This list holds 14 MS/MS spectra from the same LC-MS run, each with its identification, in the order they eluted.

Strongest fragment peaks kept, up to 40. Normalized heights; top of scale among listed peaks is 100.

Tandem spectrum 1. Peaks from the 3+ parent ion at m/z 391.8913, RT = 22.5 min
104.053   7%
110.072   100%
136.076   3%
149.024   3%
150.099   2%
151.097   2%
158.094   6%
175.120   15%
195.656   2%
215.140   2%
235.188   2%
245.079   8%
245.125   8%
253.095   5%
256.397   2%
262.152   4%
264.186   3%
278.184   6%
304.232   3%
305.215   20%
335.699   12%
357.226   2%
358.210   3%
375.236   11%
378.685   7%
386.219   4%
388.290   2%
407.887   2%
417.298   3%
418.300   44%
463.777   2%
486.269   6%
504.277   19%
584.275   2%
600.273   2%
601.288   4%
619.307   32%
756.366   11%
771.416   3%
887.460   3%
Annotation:
- 110.072: imm(H)
- 418.300: b1
- 619.307: y5
- 305.215: intact tag
- 504.277: y4
- 175.120: y1
- 335.699: b3^2+
- 375.236: y3
- 756.366: y6
- 245.079: DE internal
- 245.125: y2-NH3
- 378.685: y6^2+
- 486.269: y4-H2O
- 278.184: b2^2+
- 158.094: y1-NH3
- 253.095: HD internal
- 262.152: y2
- 386.219: precursor-NH3^3+
- 358.210: y3-NH3
- 357.226: y3-H2O
Match: (tmtpro)-IHDELSR 99%
Formula: C44[13C]7H85N13[15N]2O16; Error: +4.0 ppm; Bond coverage: 6 of 6

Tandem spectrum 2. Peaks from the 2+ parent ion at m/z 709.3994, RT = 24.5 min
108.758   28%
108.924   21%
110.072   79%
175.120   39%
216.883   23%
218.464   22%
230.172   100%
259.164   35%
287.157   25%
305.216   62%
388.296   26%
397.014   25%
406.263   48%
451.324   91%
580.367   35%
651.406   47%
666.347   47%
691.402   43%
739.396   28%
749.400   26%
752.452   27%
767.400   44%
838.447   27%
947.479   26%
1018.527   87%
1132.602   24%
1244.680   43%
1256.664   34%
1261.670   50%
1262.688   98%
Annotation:
- 451.324: y1
- 305.216: intact tag
- 406.263: b1
- 651.406: y3
- 666.347: b3
- 767.400: b4
- 580.367: y2
- 752.452: y4
Match: (tmtpro)-TMETAEK(tmtpro) 98%
Formula: C48[13C]14H106N10[15N]4O20S; Error: +4.4 ppm; Bond coverage: 5 of 6

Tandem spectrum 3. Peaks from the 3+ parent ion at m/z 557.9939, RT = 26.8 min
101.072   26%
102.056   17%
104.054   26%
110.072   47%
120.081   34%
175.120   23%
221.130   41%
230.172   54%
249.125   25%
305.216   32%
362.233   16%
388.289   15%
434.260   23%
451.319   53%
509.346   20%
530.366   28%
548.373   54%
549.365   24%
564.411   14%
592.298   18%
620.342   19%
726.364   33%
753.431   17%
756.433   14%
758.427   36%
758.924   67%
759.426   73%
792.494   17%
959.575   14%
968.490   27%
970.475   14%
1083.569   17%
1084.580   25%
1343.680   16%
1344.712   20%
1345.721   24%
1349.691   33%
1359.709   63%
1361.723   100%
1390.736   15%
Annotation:
- 548.373: y2
- 451.319: y1
- 726.364: b3
- 305.216: intact tag
- 530.366: y2-H2O
- 968.490: b5
- 434.260: b1
- 102.056: imm(E)
Match: (tmtpro)-EYELERPK(tmtpro) 99%
Formula: C63[13C]14H124N14[15N]4O22; Error: +6.6 ppm; Bond coverage: 5 of 7

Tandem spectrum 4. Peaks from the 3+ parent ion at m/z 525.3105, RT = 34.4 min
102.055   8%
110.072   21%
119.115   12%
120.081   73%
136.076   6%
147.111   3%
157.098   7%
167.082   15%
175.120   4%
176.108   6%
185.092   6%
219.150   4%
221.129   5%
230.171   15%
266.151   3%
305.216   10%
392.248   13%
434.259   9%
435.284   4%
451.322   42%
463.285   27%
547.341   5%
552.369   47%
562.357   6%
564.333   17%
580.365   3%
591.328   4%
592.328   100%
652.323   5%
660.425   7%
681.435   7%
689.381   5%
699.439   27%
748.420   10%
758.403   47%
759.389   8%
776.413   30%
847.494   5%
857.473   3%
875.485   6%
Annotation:
- 592.328: b3
- 120.081: imm(F)
- 552.369: y2
- 758.403: b5-H2O
- 451.322: y1
- 776.413: b5
- 699.439: y3
- 463.285: b2
- 564.333: a3
- 167.082: PS-H2O internal
- 392.248: b1
- 748.420: a5
- 305.216: intact tag
- 102.055: imm(E)
- 157.098: PS-CO internal
- 875.485: b6
- 185.092: PS internal
- 689.381: b4
- 847.494: a6
- 857.473: b6-H2O
Match: (tmtpro)-SAEPSVFTK(tmtpro) 99%
Formula: C59[13C]14H118N12[15N]4O21; Error: +5.6 ppm; Bond coverage: 8 of 8

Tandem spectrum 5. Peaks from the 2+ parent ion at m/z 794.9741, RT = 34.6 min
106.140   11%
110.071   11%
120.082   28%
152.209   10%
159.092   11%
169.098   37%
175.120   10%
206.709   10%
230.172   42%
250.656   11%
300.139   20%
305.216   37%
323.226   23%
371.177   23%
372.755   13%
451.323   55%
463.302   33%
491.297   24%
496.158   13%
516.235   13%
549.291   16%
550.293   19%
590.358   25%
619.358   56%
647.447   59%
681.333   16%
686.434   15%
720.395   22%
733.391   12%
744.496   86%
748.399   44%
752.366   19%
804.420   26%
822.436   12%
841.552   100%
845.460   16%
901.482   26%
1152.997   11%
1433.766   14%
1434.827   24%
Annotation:
- 841.552: y5
- 744.496: y4
- 647.447: y3
- 619.358: b2
- 451.323: y1
- 748.399: b3
- 305.216: intact tag
- 463.302: a1
- 491.297: b1
- 845.460: b4
- 372.755: y4^2+
- 159.092: imm(W)
Match: (tmtpro)-WQEPPPVK(tmtpro) 99%
Formula: C63[13C]14H119N13[15N]4O18; Error: +4.2 ppm; Bond coverage: 6 of 7

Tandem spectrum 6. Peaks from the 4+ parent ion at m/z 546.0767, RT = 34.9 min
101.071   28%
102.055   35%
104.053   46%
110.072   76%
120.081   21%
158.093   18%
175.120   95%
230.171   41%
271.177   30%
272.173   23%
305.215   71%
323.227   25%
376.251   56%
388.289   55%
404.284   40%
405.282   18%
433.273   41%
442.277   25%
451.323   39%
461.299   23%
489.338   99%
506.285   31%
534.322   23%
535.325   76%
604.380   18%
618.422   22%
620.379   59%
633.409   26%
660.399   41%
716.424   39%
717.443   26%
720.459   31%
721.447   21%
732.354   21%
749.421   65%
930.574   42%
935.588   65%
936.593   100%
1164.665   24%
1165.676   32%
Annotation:
- 489.338: b2
- 175.120: y1
- 110.072: imm(H)
- 305.215: intact tag
- 749.421: b4
- 620.379: b3
- 376.251: b1
- 104.053: imm(M)
- 660.399: y10^2+
- 716.424: y6
- 102.055: imm(E)
- 506.285: y4
- 272.173: y2
- 158.093: y1-NH3
- 604.380: GGGK(tmtpro) internal
Match: (tmtpro)-ALMELGGGK(tmtpro)PLPHPR 99%
Formula: C86[13C]14H167N23[15N]4O24S; Error: +1.3 ppm; Bond coverage: 9 of 14

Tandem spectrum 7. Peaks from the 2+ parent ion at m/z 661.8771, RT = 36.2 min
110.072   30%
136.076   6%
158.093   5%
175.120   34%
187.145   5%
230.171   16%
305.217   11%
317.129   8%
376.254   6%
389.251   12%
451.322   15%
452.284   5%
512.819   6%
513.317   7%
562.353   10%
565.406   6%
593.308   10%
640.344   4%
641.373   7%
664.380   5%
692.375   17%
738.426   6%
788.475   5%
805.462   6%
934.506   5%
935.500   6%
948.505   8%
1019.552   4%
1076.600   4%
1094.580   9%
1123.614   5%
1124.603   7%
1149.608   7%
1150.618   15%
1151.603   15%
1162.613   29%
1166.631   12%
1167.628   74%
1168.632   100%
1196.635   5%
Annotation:
- 175.120: y1
- 692.375: b4
- 389.251: y3
- 305.217: intact tag
- 593.308: b3
- 376.254: b1
- 805.462: b5
- 158.093: y1-NH3
- 664.380: a4
- 934.506: b6
Match: (tmtpro)-AC(cam)GVLETIR 99%
Formula: C50[13C]7H100N14[15N]2O17S; Error: +3.6 ppm; Bond coverage: 6 of 8

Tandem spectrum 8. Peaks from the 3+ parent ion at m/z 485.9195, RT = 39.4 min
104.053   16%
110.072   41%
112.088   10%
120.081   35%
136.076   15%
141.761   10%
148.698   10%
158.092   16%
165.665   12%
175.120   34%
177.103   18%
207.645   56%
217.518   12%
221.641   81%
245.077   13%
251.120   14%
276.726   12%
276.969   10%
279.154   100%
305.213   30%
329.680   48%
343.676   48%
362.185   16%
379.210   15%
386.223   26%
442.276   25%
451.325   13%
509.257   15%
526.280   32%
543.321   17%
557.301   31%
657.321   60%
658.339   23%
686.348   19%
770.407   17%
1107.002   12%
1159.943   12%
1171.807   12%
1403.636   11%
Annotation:
- 279.154: b2^2+
- 221.641: b1^2+
- 657.321: y5
- 343.676: b3^2+
- 110.072: imm(H)
- 120.081: imm(F)
- 175.120: y1
- 526.280: y4
- 557.301: b2
- 442.276: b1
- 686.348: b3
- 770.407: y6
- 158.092: y1-NH3
- 104.053: imm(M)
- 362.185: y3-NH3
- 509.257: y4-NH3
- 379.210: y3
- 245.077: DE internal
- 112.088: imm(R-NH3)
Match: (tmtpro)-HDEIMFGFR 99%
Formula: C60[13C]7H99N15[15N]2O17S; Error: +4.5 ppm; Bond coverage: 7 of 8

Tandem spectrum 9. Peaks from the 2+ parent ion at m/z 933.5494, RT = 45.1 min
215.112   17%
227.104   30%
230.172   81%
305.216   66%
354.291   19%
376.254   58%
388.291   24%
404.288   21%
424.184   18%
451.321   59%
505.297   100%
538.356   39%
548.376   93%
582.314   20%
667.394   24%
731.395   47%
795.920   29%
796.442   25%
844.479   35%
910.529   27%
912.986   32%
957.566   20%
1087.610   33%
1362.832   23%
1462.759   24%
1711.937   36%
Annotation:
- 505.297: b2
- 305.216: intact tag
- 451.321: y1
- 376.254: b1
- 731.395: b4
- 538.356: y2
- 844.479: b5
- 667.394: y3
- 582.314: PEILE internal
- 957.566: b6
Match: (tmtpro)-AEPEILELESK(tmtpro) 90%
Formula: C71[13C]14H142N14[15N]4O27; Error: +10.7 ppm; Bond coverage: 8 of 10

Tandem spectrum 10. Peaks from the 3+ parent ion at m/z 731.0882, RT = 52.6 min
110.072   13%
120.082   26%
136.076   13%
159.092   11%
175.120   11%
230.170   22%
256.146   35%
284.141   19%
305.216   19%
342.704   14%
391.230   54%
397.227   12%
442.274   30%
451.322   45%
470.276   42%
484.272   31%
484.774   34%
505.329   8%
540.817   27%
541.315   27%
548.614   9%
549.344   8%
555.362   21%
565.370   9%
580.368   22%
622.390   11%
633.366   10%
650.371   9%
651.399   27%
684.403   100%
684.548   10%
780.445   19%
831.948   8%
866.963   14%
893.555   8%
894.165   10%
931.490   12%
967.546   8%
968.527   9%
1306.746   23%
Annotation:
- 684.403: b3
- 391.230: b4^2+
- 451.322: y1
- 256.146: PW-CO internal
- 484.774: b5^2+ isotope
- 484.272: b5^2+
- 442.274: b1
- 651.399: y3
- 541.315: b6^2+ isotope
- 540.817: b6^2+
- 120.082: imm(F)
- 580.368: y2
- 555.362: b2
- 780.445: y4
- 305.216: intact tag
- 284.141: PW internal
- 342.704: b3^2+
- 866.963: y12-NH3^2+
- 110.072: imm(H)
- 397.227: PWL internal
- 159.092: imm(W)
- 967.546: b5
Match: (tmtpro)-HLEPWLFAIEAEK(tmtpro) 99%
Formula: C92[13C]14H161N19[15N]4O26; Error: +4.3 ppm; Bond coverage: 10 of 12

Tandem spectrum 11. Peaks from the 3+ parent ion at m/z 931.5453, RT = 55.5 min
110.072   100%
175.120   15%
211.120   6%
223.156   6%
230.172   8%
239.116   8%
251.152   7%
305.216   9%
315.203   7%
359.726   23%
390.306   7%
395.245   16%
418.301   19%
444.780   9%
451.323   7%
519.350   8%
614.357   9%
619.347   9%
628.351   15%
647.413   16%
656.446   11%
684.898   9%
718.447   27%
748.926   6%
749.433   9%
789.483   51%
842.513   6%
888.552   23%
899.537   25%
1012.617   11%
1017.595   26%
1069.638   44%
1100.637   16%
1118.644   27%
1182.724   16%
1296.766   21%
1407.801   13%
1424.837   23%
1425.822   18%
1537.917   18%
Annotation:
- 110.072: imm(H)
- 789.483: b5
- 1069.638: y11
- 718.447: b4
- 1118.644: b8
- 1017.595: b7
- 899.537: y9
- 888.552: b6
- 1424.837: y14
- 1296.766: y13
- 418.301: b1
- 1537.917: y15
- 1182.724: y12
- 647.413: b3
- 1100.637: b8-H2O
- 175.120: y1
- 628.351: b9^2+
- 1407.801: y14-NH3
- 1012.617: y10
- 656.446: y6
- 305.216: intact tag
- 749.433: b11^2+ isotope
- 619.347: b9-H2O^2+
- 684.898: b10^2+
- 519.350: b2
- 239.116: TH internal
- 390.306: a1
- 251.152: HL internal
- 211.120: TH-CO internal
- 223.156: HL-CO internal
- 842.513: y8
- 748.926: b11^2+
Match: (tmtpro)-LTQAAVETHLQNLGLGGELLLAAR 99%
Formula: C117[13C]7H211N33[15N]2O37; Error: +9.3 ppm; Bond coverage: 18 of 23

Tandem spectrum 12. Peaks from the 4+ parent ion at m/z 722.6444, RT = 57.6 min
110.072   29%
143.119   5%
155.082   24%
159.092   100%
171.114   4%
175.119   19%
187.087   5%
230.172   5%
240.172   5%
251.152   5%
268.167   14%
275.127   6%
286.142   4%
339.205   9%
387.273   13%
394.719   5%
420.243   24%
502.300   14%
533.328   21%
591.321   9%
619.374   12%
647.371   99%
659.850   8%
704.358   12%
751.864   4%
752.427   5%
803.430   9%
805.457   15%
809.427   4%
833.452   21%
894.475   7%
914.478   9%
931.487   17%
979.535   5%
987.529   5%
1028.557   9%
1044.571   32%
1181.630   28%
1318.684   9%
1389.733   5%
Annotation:
- 159.092: imm(W)
- 647.371: b3
- 1044.571: y9
- 110.072: imm(H)
- 1181.630: y10
- 420.243: b1
- 155.082: PG internal
- 533.328: b2
- 833.452: b4
- 175.119: y1
- 931.487: y8
- 805.457: a4
- 502.300: y4
- 268.167: PGL internal
- 387.273: y3
- 704.358: y6
- 619.374: a3
- 339.205: PGLA internal
- 803.430: y7
- 1318.684: y11
- 591.321: y10^2+
- 659.850: y11^2+
- 894.475: y16^2+
- 275.127: HH internal
- 987.529: b6
- 251.152: HL internal
- 979.535: y18^2+
- 1389.733: y12
- 143.119: GL-CO internal
- 286.142: AVD internal
- 809.427: y14^2+
- 171.114: GL internal
Match: (tmtpro)-DLNWPGLAVDLAHHLQVSDDVIR 99%
Formula: C123[13C]7H204N34[15N]2O38; Error: +6.0 ppm; Bond coverage: 18 of 22

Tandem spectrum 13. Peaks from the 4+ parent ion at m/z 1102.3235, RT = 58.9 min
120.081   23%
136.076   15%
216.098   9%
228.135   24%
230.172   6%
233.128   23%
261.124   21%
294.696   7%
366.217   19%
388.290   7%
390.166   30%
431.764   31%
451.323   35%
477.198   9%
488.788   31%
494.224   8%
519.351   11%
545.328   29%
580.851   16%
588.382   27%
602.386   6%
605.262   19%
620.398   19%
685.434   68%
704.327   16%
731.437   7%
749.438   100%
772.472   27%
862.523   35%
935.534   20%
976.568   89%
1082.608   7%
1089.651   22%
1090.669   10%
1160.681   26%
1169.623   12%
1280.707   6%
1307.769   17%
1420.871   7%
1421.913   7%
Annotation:
- 749.438: b4
- 976.568: b6
- 685.434: y3
- 862.523: b5
- 451.323: y1
- 390.166: PYE internal
- 588.382: y2
- 772.472: y4
- 1160.681: b8
- 228.135: IN internal
- 120.081: imm(F)
- 233.128: PY-CO internal
- 1089.651: b7
- 261.124: PY internal
- 935.534: y5
- 620.398: b3
- 605.262: PYESQ internal
- 1307.769: b9
- 704.327: PYESQV internal
- 136.076: imm(Y)
- 1169.623: y7
- 519.351: b2
- 216.098: SQ internal
- 477.198: PYES internal
- 1082.608: y6
- 1420.871: b10
- 731.437: b4-H2O
- 294.696: y2^2+
- 602.386: b3-H2O
Match: (tmtpro)-TLTEINIAFLPYESQVYSLDSADSFQSFYSPHK(tmtpro) 90%
Formula: C191[13C]14H303N41[15N]4O62; Error: +8.1 ppm; Bond coverage: 16 of 32

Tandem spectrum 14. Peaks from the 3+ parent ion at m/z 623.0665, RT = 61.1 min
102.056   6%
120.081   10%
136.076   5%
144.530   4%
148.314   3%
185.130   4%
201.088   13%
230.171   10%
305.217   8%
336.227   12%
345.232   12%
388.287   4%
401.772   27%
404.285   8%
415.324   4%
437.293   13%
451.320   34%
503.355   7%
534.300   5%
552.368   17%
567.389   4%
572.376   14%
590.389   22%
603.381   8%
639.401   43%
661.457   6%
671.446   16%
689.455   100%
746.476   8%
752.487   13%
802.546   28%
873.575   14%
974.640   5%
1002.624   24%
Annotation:
- 689.455: b4
- 639.401: y3
- 451.320: y1
- 802.546: b5
- 1002.624: b7
- 590.389: b3
- 552.368: y2
- 671.446: b4-H2O
- 873.575: b6
- 572.376: b3-H2O
- 201.088: AE internal
- 752.487: y4
- 404.285: b1
- 305.217: intact tag
- 503.355: b2
- 661.457: a4
- 102.056: imm(E)
- 185.130: IA internal
Match: (tmtpro)-VVSVIAELLSTK(tmtpro) 99%
Formula: C73[13C]14H153N15[15N]4O24; Error: +4.8 ppm; Bond coverage: 11 of 11

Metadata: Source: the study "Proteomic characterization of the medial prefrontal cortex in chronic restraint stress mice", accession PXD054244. The sample was obtained from Mus musculus. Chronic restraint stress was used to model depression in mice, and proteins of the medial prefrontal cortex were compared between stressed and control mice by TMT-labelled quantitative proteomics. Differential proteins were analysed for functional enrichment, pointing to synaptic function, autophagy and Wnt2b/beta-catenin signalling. Sample details: material: medial prefrontal cortex. Proteins were proteolysed with trypsin. Tandem mass spectra were obtained on Orbitrap Fusion Lumos.